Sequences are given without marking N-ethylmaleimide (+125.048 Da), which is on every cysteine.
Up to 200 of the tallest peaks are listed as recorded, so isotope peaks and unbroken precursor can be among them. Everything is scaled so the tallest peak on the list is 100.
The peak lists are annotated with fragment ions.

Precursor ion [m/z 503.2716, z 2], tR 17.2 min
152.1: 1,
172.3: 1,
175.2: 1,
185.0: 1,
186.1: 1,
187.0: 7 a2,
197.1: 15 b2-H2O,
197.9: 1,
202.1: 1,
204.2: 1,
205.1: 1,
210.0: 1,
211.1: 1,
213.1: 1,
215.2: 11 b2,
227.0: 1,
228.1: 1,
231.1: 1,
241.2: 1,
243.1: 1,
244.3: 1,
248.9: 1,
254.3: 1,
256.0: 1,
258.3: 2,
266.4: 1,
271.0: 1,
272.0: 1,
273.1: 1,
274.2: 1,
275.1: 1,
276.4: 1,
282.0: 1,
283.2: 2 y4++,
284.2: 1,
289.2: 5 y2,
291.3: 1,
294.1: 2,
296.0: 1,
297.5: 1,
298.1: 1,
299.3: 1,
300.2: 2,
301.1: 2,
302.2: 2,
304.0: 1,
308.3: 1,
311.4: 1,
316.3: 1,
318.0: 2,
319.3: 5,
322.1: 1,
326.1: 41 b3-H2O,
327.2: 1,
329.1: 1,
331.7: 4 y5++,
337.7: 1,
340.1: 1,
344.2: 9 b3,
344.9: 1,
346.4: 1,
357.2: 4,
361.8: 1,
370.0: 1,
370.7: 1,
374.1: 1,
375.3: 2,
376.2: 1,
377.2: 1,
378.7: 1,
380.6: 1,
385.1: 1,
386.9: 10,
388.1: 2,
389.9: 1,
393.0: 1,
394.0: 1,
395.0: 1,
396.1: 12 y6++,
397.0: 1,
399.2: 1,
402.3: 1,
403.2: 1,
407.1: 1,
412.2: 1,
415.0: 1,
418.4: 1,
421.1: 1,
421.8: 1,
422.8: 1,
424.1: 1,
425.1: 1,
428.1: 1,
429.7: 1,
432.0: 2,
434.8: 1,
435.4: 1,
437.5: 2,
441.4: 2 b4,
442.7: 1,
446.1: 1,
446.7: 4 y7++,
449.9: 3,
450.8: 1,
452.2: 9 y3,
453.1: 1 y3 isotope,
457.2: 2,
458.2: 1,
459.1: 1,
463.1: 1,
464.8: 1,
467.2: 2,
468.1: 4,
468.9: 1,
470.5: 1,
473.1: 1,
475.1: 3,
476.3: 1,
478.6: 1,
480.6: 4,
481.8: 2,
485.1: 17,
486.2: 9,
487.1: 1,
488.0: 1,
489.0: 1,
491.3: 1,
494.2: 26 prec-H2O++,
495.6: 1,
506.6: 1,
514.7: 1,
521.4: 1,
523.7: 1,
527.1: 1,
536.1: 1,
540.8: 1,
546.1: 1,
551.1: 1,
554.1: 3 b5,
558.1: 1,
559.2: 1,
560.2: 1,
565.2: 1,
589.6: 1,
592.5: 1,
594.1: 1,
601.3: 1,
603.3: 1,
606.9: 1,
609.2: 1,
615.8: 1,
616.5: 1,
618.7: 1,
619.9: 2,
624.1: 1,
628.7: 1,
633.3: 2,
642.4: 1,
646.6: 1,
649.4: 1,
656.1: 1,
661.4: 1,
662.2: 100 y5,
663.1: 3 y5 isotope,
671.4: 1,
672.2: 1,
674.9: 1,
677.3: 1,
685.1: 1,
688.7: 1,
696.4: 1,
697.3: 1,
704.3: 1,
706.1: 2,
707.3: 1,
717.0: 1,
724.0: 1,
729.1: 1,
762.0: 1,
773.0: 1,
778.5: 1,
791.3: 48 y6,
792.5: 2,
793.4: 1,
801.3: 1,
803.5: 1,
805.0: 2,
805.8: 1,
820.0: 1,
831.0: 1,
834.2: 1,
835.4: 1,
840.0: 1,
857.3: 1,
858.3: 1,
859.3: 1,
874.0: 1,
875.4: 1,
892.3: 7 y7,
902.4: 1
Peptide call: ITEPIYNR - 0.99
Mods: none; Formula: C45H72N12O14; Calculated monoisotopic mass: 1004.5291 Da; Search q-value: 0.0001; Residues whose order the peaks leave open: N7-R8

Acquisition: Proteins were cut into peptides with trypsin. Acquired on Orbitrap Fusion Lumos with CID. Fragment tolerance: 0.5 m/z.